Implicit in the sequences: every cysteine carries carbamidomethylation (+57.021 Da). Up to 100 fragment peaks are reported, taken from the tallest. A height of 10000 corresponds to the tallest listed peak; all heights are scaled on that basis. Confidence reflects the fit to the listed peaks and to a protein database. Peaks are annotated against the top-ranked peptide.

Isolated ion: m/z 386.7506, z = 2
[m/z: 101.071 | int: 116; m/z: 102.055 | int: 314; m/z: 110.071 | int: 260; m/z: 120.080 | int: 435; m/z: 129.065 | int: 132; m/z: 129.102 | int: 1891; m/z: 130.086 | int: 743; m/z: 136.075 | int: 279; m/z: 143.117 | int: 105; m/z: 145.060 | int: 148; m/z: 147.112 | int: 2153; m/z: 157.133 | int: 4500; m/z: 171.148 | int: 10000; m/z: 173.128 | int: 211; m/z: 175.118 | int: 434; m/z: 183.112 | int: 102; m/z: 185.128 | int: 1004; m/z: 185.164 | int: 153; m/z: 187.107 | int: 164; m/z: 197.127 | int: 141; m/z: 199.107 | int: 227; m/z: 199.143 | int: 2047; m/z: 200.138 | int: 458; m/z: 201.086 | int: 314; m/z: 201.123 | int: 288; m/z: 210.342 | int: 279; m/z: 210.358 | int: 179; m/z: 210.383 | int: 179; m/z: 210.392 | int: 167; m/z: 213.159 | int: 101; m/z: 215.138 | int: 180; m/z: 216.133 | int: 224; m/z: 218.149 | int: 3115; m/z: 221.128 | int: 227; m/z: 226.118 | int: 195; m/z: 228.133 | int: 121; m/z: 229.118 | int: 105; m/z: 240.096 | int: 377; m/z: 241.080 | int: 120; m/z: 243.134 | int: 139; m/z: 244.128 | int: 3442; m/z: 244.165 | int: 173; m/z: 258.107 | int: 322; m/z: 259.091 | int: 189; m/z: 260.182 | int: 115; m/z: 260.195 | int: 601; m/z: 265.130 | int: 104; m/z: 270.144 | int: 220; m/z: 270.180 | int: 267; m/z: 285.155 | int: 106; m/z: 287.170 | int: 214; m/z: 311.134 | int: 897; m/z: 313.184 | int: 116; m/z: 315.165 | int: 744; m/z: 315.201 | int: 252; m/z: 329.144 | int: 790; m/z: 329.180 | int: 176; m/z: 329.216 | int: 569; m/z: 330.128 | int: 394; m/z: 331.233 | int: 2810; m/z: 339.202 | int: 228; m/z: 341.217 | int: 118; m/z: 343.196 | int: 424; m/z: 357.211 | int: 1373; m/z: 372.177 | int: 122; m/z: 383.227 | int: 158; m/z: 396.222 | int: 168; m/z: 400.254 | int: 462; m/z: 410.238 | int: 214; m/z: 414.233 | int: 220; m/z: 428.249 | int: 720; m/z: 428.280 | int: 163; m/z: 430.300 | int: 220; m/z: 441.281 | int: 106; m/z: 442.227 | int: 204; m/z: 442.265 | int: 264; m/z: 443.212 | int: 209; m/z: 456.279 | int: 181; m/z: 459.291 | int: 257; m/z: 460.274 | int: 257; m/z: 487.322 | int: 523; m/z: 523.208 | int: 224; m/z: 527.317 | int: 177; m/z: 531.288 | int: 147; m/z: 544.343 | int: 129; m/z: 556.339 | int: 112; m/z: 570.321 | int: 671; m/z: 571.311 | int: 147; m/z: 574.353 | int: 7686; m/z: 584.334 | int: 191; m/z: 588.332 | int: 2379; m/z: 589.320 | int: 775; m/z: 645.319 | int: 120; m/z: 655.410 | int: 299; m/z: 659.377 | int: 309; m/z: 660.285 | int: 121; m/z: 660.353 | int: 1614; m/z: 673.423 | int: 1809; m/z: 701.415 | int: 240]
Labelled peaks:
mz,ion
147.112,y(1) +K
218.149,y(2) +A
331.233,y(3) +I
430.300,y(4) +V
487.322,y(5) +G
244.165,y(5)++
574.353,y(6) +S
673.423,y(7) +V
199.143,b(2) +VV
343.196,b(4) +SG
442.265,b(5) +V
129.102,y(1)-H2O
130.086,y(1)-NH3
200.138,y(2)-H2O
201.123,y(2)-NH3
556.339,y(6)-H2O
655.410,y(7)-H2O
171.148,a(2)
315.201,a(4)
145.060,int SG
157.133,int IA-CO
185.128,int IA
185.164,int VI-CO
187.107,int VS
213.159,int VI
226.118,int VSG-H2O
244.128,int VSG
270.180,int GVI
341.217,int GVIA
357.211,int SGVI
Ranking:
1. VVSGVIAK: very high, 99%
Backbone bonds with an ion: 7 of 7
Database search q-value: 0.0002
Protein: Death-associated protein 1-like (LOC116287174, A0A6P8GZT7)
Neutral mass: 771.487 Da
Residues the ladder does not order: none

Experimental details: The sample under study is from Actinia fragacea. Sample conditions: extract: SDT buffer protein extract, trypsin digest. Cleaved with trypsin. Measurements were performed with Q Exactive HF as the instrument.